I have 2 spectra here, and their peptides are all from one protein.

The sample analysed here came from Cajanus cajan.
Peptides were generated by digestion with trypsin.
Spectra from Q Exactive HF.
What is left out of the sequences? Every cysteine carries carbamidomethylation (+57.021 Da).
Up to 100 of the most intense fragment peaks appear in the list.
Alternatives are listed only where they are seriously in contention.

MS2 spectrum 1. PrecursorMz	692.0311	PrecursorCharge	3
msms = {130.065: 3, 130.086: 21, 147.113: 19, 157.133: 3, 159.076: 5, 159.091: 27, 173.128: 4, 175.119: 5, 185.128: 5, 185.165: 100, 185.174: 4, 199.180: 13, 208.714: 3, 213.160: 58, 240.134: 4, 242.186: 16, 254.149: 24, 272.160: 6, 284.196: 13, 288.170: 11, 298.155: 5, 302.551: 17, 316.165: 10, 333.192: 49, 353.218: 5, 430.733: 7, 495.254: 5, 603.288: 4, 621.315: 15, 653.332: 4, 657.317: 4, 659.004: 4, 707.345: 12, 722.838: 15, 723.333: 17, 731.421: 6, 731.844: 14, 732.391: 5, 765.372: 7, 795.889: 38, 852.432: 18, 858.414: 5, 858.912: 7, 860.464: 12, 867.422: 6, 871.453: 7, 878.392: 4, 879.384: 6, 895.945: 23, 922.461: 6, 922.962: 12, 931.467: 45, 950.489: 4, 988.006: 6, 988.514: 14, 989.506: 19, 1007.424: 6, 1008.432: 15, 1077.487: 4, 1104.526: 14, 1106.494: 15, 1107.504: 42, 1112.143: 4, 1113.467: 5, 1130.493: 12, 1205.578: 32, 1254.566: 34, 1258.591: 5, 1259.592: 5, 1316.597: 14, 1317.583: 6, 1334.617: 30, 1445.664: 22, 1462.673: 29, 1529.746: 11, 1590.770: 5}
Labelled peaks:
* 147.113 = y1
* 333.192 = y2
* 731.421 = y5
* 860.464 = y6
* 430.733 = y6++
* 989.506 = y7
* 495.254 = y7++
* 1104.526 = y8
* 1205.578 = y9
* 603.288 = y9++
* 1334.617 = y10
* 1462.673 = y11
* 731.844 = y11++
* 1590.770 = y12
* 795.889 = y12++
* 852.432 = y13++
* 895.945 = y14++
* 931.467 = y15++
* 621.315 = y15+++
* 988.006 = y16++
* 659.004 = y16+++
* 213.160 = b2
* 284.196 = b3
* 871.453 = b15++
* 130.086 = y1-NH3
* 316.165 = y2-NH3
* 1316.597 = y10-H2O
* 1317.583 = y10-NH3
* 1445.664 = y11-NH3
* 722.838 = y11-H2O++
* 723.333 = y11-NH3++
* 922.461 = y15-H2O++
* 922.962 = y15-NH3++
* 353.218 = b4-H2O
* 185.165 = a2
* 157.133 = int(LA-CO)
* 159.076 = int(AS)
* 185.128 = int(LA)
* 242.186 = int(LK)
* 254.149 = int(LAS-H2O)
* 272.160 = int(LAS)
* 159.091 = imm W
* 988.514 = y16++ isotope
Assignment: VLASLKQETDEERLEWK, 0.99

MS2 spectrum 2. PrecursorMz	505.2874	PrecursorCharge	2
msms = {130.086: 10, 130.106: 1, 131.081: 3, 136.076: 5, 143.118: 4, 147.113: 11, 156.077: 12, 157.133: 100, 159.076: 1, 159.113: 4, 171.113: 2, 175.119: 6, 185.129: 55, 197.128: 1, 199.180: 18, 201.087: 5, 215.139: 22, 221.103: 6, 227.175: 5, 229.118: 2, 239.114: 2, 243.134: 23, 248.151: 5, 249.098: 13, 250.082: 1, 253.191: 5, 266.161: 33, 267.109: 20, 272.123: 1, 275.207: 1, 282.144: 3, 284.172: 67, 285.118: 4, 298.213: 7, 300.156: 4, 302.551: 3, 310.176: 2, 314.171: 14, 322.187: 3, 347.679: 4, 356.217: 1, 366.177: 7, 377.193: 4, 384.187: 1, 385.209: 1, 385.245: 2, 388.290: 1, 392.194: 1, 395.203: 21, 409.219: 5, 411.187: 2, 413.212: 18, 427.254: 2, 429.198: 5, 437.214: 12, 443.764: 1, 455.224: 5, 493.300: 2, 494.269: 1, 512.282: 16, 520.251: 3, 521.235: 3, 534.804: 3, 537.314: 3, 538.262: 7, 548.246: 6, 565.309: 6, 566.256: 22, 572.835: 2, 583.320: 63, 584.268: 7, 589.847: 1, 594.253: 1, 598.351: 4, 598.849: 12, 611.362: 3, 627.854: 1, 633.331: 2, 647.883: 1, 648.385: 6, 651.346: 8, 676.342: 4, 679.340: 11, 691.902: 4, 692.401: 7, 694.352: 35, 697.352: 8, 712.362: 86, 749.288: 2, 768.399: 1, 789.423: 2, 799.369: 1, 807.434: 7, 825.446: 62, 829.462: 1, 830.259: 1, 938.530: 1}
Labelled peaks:
* 147.113 = y1
* 284.172 = y2
* 413.212 = y3
* 512.282 = y4
* 583.320 = y5
* 712.362 = y6
* 825.446 = y7
* 938.530 = y8
* 185.129 = b2
* 298.213 = b3
* 427.254 = b4
* 130.086 = y1-NH3
* 266.161 = y2-H2O
* 395.203 = y3-H2O
* 494.269 = y4-H2O
* 565.309 = y5-H2O
* 694.352 = y6-H2O
* 347.679 = y6-H2O++
* 807.434 = y7-H2O
* 157.133 = a2
* 143.118 = int(AV-CO)
* 171.113 = int(AV)
* 199.180 = int(LI-CO)
* 201.087 = int(EA)
* 215.139 = int(IE-CO)
* 227.175 = int(LI)
* 229.118 = int(VE)
* 239.114 = int(EH-CO)
* 243.134 = int(IE)
* 249.098 = int(EH-H2O)
* 267.109 = int(EH)
* 282.144 = int(EAV-H2O)
* 300.156 = int(EAV)
* 314.171 = int(IEA)
* 356.217 = int(LIE)
* 366.177 = int(VEH)
* 429.198 = int(EAVE)
* 437.214 = int(AVEH)
Assignment: ALIEAVEHK, 0.99

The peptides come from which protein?
Tripeptidyl-peptidase 2 (KK1_016535, A0A151T4Q0).

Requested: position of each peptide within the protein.
ALIEAVEHK (348-356), VLASLKQETDEERLEWK (1086-1102).

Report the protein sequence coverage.
covered=26; length=1326 residues; coverage=2%